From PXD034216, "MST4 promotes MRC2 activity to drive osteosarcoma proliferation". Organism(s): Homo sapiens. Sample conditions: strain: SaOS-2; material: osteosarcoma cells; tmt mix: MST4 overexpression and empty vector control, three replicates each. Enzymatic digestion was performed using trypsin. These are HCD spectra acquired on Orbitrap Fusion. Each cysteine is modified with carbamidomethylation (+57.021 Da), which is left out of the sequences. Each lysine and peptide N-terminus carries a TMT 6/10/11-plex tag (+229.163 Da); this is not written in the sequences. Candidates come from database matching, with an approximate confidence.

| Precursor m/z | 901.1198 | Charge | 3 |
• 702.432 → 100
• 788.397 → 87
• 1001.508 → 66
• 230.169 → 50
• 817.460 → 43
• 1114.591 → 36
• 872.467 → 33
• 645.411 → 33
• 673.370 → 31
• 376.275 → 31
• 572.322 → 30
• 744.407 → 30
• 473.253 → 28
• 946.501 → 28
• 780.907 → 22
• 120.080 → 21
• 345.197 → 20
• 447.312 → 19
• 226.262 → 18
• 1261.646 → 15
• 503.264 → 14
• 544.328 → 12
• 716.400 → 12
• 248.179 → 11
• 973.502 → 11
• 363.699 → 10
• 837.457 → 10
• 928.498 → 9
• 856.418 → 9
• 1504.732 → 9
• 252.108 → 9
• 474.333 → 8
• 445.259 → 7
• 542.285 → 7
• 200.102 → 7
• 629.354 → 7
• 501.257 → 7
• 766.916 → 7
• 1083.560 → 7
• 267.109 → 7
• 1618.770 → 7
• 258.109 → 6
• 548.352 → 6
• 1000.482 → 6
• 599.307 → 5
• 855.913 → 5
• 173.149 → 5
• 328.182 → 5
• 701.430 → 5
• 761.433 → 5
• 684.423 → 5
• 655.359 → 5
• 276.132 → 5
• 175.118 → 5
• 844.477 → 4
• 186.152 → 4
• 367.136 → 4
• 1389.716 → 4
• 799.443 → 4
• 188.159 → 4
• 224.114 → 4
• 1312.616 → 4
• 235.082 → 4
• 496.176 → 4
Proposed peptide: DQVTAQEIFQDNHEDGPTAK (firm)
Molecular formula: C110[13C]8H183N29[15N]2O41
Precursor error: -0.8 ppm
Share of listed intensity explained: 69%
Cleavages seen: 17 of 19
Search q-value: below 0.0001
Taxon: Homo sapiens
Order not fixed by the main ion series: F9-Q10, P17-T18
Ion assignments: 120.080 immonium F, 200.102 int(AQ), 224.114 int(NH-CO), 230.169 tag ion, 252.108 int(NH), 258.109 int(QE), 267.109 int(HE), 276.132 int(FQ), 345.197 b1, 367.136 int(DNH), 376.275 y1, 445.259 a2, 447.312 y2, 473.253 b2, 496.176 int(DNHE), 542.285 y8++, 544.328 a3, 572.322 b3, 599.307 y9++, 645.411 y4, 655.359 b4-H2O, 673.370 b4, 684.423 y5-H2O, 702.432 y5, 744.407 b5, 799.443 y6-H2O, 817.460 y6, 872.467 b6, 928.498 y7-H2O, 946.501 y7, 1001.508 b7, 1083.560 y8, 1114.591 b8, 1389.716 b10, 1504.732 b11